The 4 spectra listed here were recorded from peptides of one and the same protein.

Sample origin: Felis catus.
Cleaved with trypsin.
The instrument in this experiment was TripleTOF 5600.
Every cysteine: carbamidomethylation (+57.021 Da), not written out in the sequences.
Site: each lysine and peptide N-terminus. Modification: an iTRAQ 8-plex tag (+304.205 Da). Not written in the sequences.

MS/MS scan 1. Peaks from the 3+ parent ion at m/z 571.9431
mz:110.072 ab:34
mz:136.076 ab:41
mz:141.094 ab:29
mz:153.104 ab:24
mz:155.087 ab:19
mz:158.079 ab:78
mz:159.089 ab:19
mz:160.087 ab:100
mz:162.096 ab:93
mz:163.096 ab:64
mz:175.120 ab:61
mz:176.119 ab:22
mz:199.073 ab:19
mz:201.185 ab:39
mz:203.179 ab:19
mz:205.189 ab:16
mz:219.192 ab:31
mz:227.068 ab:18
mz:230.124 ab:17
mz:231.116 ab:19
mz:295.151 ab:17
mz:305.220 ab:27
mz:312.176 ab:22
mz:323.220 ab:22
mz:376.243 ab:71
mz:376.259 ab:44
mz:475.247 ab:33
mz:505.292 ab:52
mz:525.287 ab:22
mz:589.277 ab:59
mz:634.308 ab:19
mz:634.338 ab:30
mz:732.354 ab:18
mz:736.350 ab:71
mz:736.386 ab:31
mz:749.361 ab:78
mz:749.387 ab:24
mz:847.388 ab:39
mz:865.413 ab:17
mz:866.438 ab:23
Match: AEEDTQFNYHR (confidence 0.99)
Identified fragments:
749.36 b4
376.24 b1
736.35 y5
175.12 y1
589.28 y4
505.29 b2
136.08 imm. Y
847.39 y6-NH3
110.07 imm. H
475.25 y3
634.34 b3
312.18 y2
295.15 y4++

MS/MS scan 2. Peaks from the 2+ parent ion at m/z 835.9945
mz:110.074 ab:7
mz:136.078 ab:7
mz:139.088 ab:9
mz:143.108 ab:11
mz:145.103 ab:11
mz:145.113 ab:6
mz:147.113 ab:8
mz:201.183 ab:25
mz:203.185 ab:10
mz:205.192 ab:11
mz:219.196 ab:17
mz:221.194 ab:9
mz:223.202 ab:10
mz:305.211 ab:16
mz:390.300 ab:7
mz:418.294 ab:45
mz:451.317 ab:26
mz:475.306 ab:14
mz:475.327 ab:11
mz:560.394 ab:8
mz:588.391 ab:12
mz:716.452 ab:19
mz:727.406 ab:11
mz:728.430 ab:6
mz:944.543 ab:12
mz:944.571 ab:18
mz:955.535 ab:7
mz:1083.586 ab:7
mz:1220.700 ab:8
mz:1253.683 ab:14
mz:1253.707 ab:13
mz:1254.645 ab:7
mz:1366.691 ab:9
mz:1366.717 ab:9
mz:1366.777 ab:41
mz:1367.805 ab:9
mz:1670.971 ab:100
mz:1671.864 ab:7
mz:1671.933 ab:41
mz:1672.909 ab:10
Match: LGIQLDFEK (confidence 0.99)
Identified fragments:
418.29 b1
451.32 y1
716.45 b4
944.57 b6
305.21 whole tag
1253.71 y8
588.39 b3
475.33 b2
1220.70 b8
955.54 y5
390.30 a1
1083.59 y6

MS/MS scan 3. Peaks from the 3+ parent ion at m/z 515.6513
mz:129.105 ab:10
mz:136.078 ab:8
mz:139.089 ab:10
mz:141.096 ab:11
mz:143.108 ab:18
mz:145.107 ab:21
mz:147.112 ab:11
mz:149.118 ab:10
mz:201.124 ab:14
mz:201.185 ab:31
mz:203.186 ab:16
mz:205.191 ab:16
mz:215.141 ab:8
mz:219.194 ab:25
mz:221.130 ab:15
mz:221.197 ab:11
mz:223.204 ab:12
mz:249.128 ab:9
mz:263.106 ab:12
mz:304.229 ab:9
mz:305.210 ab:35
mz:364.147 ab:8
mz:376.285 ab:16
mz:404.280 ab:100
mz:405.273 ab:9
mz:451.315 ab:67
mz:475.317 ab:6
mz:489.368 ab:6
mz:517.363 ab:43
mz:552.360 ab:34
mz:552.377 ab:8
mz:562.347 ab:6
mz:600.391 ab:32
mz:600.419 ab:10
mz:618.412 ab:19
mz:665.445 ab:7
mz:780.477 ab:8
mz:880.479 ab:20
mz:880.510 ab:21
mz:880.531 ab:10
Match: VLTFDLTK (confidence 0.99)
Identified fragments:
404.28 b1
451.32 y1
517.36 b2
305.21 whole tag
552.36 y2
600.39 b3-H2O
880.51 b5
618.41 b3
376.29 a1
780.48 y4
364.15 TFD internal
665.45 y3
489.37 a2

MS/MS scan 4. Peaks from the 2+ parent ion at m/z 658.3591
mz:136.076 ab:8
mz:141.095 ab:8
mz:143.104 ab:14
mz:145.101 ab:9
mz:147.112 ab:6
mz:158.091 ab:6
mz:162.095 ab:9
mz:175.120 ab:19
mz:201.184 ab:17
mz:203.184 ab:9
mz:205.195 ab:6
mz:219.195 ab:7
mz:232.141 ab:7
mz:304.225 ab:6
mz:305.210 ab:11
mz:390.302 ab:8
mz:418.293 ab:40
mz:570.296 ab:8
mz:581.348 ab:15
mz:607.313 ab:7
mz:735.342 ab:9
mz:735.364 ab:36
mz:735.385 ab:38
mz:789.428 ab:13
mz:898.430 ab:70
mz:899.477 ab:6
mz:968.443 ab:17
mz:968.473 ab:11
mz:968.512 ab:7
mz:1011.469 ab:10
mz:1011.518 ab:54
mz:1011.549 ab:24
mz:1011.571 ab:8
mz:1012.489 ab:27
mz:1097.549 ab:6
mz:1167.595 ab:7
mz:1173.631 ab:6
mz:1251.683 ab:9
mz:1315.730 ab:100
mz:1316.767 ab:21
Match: LYPGSVYGR (confidence 0.90)
Identified fragments:
1315.73 prec
898.43 y8
418.29 b1
735.39 y7
175.12 y1
136.08 imm. Y
390.30 a1
232.14 y2
158.09 y1-NH3

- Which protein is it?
  Structural maintenance of chromosomes protein (SMC1A, A0ABI7W7H7).

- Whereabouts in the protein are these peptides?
  AEEDTQFNYHR (206-216), LYPGSVYGR (538-546), LGIQLDFEK (845-853), VLTFDLTK (1243-1250).

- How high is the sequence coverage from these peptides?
  Coverage by residue: 37 of 1261 (3%).